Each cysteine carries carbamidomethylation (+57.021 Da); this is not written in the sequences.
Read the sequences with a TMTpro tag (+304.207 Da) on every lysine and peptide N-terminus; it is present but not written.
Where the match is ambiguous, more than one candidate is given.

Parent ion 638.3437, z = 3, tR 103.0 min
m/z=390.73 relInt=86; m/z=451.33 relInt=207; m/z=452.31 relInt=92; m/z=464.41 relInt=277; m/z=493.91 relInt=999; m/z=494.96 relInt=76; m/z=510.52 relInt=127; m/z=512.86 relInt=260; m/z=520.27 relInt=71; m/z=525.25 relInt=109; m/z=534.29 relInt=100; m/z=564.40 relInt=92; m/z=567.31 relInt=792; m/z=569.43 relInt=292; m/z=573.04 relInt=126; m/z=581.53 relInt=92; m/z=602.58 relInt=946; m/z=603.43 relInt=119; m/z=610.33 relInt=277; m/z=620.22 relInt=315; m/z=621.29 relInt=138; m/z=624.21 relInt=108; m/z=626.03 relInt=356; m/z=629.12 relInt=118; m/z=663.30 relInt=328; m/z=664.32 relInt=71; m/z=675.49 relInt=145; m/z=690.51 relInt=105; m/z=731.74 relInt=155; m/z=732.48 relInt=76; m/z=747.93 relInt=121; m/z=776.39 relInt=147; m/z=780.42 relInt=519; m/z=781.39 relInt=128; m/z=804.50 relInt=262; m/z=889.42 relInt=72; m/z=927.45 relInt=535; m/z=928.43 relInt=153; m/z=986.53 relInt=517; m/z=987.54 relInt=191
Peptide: QSPYFPLLEDLMR (prob. 99%)
Modified residues: only the fixed ones; Theoretical neutral mass: 1912.0089 Da; Error: +0.2 ppm; Explained intensity: 65%; Source protein: Calmodulin-regulated spectrin-associated protein 1 (CAMSAP1, Q5T5Y3); Protein positions: 234-246; Measured neutral mass: 1912.009 Da
Identified fragments:
m/z=390.73 relInt=86 assignment=?; m/z=451.33 relInt=207 assignment=?; m/z=452.31 relInt=92 assignment=?; m/z=464.41 relInt=277 assignment=b(5)^2+; m/z=493.91 relInt=999 assignment=y(8)^2+; m/z=494.96 relInt=76 assignment=?; m/z=510.52 relInt=127 assignment=?; m/z=512.86 relInt=260 assignment=b(6)^2+; m/z=520.27 relInt=71 assignment=b(2); m/z=525.25 relInt=109 assignment=?; m/z=534.29 relInt=100 assignment=y(4); m/z=564.40 relInt=92 assignment=?; m/z=567.31 relInt=792 assignment=y(9)^2+; m/z=569.43 relInt=292 assignment=b(7)^2+; m/z=573.04 relInt=126 assignment=?; m/z=581.53 relInt=92 assignment=?; m/z=602.58 relInt=946 assignment=?; m/z=603.43 relInt=119 assignment=?; m/z=610.33 relInt=277 assignment=?; m/z=620.22 relInt=315 assignment=?; m/z=621.29 relInt=138 assignment=?; m/z=624.21 relInt=108 assignment=?; m/z=626.03 relInt=356 assignment=b(8)^2+; m/z=629.12 relInt=118 assignment=?; m/z=663.30 relInt=328 assignment=y(5); m/z=664.32 relInt=71 assignment=y(5) iso1; m/z=675.49 relInt=145 assignment=?; m/z=690.51 relInt=105 assignment=b(9)^2+; m/z=731.74 relInt=155 assignment=?; m/z=732.48 relInt=76 assignment=?; m/z=747.93 relInt=121 assignment=b(10)^2+; m/z=776.39 relInt=147 assignment=y(6); m/z=780.42 relInt=519 assignment=b(4); m/z=781.39 relInt=128 assignment=b(4) iso1; m/z=804.50 relInt=262 assignment=b(11)^2+; m/z=889.42 relInt=72 assignment=y(7); m/z=927.45 relInt=535 assignment=b(5); m/z=928.43 relInt=153 assignment=b(5) iso1; m/z=986.53 relInt=517 assignment=y(8); m/z=987.54 relInt=191 assignment=y(8) iso1

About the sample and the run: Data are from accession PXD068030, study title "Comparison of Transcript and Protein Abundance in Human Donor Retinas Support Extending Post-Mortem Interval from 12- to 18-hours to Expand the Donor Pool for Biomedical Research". The biological material was derived from Homo sapiens. Sample conditions: material: retina (macular punch inferior to fovea); mixed in multiplex: post-mortem interval 12 h and 18 h, 7 donors; fraction: high pH fraction 31% acetonitrile. Protease for the digest: trypsin. Fragment spectra were generated by CID and measured on Orbitrap Eclipse. Fragment tolerance: 0.5 m/z.